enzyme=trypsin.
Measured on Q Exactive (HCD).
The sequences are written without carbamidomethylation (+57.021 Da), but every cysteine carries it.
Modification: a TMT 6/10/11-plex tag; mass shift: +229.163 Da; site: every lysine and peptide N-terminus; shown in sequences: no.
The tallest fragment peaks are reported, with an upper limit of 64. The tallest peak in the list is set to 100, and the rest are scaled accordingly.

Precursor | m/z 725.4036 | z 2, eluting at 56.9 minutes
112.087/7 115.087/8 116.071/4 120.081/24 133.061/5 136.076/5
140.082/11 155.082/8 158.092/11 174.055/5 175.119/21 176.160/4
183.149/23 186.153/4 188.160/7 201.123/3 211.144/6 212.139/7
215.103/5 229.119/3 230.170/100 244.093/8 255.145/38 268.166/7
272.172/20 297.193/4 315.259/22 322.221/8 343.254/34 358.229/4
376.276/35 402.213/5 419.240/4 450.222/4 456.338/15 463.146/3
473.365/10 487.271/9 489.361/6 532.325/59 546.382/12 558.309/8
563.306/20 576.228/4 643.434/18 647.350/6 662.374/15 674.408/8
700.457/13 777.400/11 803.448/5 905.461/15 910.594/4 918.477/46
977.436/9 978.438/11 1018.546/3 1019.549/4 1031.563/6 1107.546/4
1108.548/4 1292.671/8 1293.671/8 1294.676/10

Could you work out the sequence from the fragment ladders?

Given a precursor m/z of 725.4036 and a charge of 2+, the neutral mass equals 1448.793 Da.

y series (read from the C-terminus; start 19.018, water plus a proton):
y1 175.119: +156.101 = R
y2 272.172: +97.053 = P
y3 419.240: +147.068 = F
y4 532.325: +113.085 = L/I
y5 647.350: +115.025 = D
y(n) 1107.546: +460.196 = a stretch that the mass alone does not identify
Mass difference, last y ion to MH+: 342.25 = L/I with the terminal +229.16

From a start of one proton (1.007), the b ions read from the N-terminal end:
b1 343.254: +342.247 = L/I with the terminal +229.16
b2 456.338: +113.084 = L/I
b(n) 674.408: +218.070 = a mass that would fit A + M(+15.99), or M + S
b(n) 803.448: +129.040 = E
b(n) 918.477: +115.029 = D
b(n) 1031.563: +113.086 = L/I
From: last b ion; to: whole peptide (MH+ - H2O); difference: 400.23 = a stretch that the mass alone does not identify

These singly charged ions give only part of the sequence: LL<218.070>EDLFPR. Leu and Ile weigh the same, so both are written L.

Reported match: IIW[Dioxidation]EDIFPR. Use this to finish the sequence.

Gap 218.070 -> W[Dioxidation] (218.069)
The peptide's calculated mass is 1448.787 Da.

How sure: strong
Fragment assignments:
112.09 imm(R-17)
120.08 imm(F)
158.09 y1-17
175.12 y1
201.12 internal DI-28
229.12 internal DI
230.17 intact tag
255.15 y2-17
272.17 y2
315.26 a1
343.25 b1
402.21 y3-17
419.24 y3
456.34 b2
463.15 internal W[Dioxidation]ED
532.33 y4
576.23 internal IW[Dioxidation]ED
647.35 y5
674.41 b3
803.45 b4
918.48 b5
977.44 y7-17
1031.56 b6
1107.55 y8
1108.55 y8 isotope